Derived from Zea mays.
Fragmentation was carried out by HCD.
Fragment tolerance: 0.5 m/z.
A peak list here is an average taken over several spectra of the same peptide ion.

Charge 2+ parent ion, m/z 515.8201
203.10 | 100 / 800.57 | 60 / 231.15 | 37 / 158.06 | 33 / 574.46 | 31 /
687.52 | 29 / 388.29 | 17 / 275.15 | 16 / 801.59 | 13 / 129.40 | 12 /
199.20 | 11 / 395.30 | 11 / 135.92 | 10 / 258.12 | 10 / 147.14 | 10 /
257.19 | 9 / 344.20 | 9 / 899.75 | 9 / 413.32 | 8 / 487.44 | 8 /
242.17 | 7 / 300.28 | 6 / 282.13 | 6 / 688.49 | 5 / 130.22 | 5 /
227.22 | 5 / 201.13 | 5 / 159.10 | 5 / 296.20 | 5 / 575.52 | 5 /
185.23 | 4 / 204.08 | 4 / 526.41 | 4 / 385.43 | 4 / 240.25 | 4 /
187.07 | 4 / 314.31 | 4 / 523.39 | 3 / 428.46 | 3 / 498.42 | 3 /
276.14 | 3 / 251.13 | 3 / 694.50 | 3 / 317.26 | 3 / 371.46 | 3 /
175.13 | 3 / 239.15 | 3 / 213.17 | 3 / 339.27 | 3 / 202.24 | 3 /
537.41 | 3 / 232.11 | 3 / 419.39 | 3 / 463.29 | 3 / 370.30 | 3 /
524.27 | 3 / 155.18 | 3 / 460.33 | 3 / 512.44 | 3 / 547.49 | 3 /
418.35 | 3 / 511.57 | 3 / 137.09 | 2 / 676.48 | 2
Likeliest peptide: MVLLSVLQK
Reliability: 0.99
Other contenders: none in contention
Intensity explained: 63%
Cleavages seen: 8 of 8
Residues the ladder does not order: none
Fragment annotation:
203.10 | 100 "a2" / 800.57 | 60 "y7" / 231.15 | 37 "b2" / 158.06 | 33 "?" / 574.46 | 31 "y5" /
687.52 | 29 "y6" / 388.29 | 17 "y3" / 275.15 | 16 "y2" / 801.59 | 13 "y7 isotope" / 129.40 | 12 "?" /
199.20 | 11 "?" / 395.30 | 11 "?" / 135.92 | 10 "?" / 258.12 | 10 "y2-NH3" / 147.14 | 10 "y1" /
257.19 | 9 "y2-H2O" / 344.20 | 9 "b3" / 899.75 | 9 "y8" / 413.32 | 8 "?" / 487.44 | 8 "y4" /
242.17 | 7 "?" / 300.28 | 6 "?" / 282.13 | 6 "?" / 688.49 | 5 "y6 isotope" / 130.22 | 5 "?" /
227.22 | 5 "?" / 201.13 | 5 "?" / 159.10 | 5 "?" / 296.20 | 5 "?" / 575.52 | 5 "y5 isotope" /
185.23 | 4 "?" / 204.08 | 4 "?" / 526.41 | 4 "b5-H2O" / 385.43 | 4 "?" / 240.25 | 4 "?" /
187.07 | 4 "?" / 314.31 | 4 "?" / 523.39 | 3 "?" / 428.46 | 3 "?" / 498.42 | 3 "?" /
276.14 | 3 "?" / 251.13 | 3 "?" / 694.50 | 3 "?" / 317.26 | 3 "?" / 371.46 | 3 "?" /
175.13 | 3 "?" / 239.15 | 3 "?" / 213.17 | 3 "b2-H2O" / 339.27 | 3 "?" / 202.24 | 3 "?" /
537.41 | 3 "?" / 232.11 | 3 "?" / 419.39 | 3 "?" / 463.29 | 3 "?" / 370.30 | 3 "y3-H2O" /
524.27 | 3 "?" / 155.18 | 3 "?" / 460.33 | 3 "?" / 512.44 | 3 "?" / 547.49 | 3 "?" /
418.35 | 3 "?" / 511.57 | 3 "?" / 137.09 | 2 "?" / 676.48 | 2 "?"